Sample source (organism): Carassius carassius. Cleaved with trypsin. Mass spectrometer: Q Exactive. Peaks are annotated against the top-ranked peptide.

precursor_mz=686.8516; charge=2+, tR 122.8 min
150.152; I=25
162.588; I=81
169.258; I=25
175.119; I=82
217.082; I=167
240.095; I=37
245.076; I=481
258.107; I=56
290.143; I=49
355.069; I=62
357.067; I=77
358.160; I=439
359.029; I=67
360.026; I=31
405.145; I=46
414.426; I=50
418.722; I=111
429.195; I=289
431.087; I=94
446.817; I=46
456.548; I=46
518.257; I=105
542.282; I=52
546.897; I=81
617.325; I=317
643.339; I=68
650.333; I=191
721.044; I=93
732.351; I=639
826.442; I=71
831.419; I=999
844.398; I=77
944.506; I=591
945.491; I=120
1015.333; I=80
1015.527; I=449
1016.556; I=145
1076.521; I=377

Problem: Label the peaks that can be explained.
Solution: 831.42 y7, 732.35 y6, 944.51 y8, 245.08 b2, 358.16 b3, 617.33 y5, 429.20 b4, 217.08 a2, 518.26 y4, 175.12 y1, 542.28 b5, 290.14 y2

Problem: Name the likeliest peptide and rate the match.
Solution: DELALVDVVEDR [confident]

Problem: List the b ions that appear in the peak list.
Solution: b2, b3, b4 and b5.